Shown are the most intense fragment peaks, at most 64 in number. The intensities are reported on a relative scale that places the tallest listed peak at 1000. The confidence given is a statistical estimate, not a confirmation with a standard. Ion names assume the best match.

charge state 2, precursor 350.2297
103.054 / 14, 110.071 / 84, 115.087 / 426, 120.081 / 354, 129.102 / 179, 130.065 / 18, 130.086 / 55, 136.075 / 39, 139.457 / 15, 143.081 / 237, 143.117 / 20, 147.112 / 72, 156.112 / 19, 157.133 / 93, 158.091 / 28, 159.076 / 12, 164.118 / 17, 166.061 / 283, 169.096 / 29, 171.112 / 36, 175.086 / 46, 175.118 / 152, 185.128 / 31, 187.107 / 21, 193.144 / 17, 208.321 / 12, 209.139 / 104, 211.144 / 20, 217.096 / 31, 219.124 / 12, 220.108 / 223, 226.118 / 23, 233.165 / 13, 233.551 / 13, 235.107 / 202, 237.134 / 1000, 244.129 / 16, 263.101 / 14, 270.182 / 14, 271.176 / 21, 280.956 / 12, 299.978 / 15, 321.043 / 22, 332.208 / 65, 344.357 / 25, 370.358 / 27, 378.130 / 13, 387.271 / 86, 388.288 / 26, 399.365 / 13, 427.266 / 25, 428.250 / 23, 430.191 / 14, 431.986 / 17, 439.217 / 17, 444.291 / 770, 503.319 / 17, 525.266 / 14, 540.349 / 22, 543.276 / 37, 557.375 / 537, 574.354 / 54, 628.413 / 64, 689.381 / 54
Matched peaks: 175.118 y1; 387.271 y3; 444.291 y4; 557.375 y5; 628.413 y6; 143.081 b2; 158.091 y1-NH3; 271.176 y2-NH3; 427.266 y4-NH3; 540.349 y5-NH3; 115.087 a2; 270.182 int(LGV)
Likeliest peptide: AALGVLR
Chance of being right: 0.99
Competing matches: none found
Calculated monoisotopic mass: 698.4439 Da; Share of listed intensity explained: 40%; Backbone bonds with an ion: 5 of 6; Precursor neutral mass: 698.445 Da; Residues the ladder does not order: V5-L6
Likely also present: VDFDADKLK, 3+, precursor 350.85. Ions: 147.112 y1; 388.288 y3; 503.319 y4; 574.354 y5; 689.381 y6

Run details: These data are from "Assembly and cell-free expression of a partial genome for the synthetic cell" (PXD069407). Sample conditions: material: cell-free expression reaction (PURE system); time: 16 h at 37 °C; extract: tryptic digest. For digestion, trypsin was used. Instrument for these spectra: Q Exactive.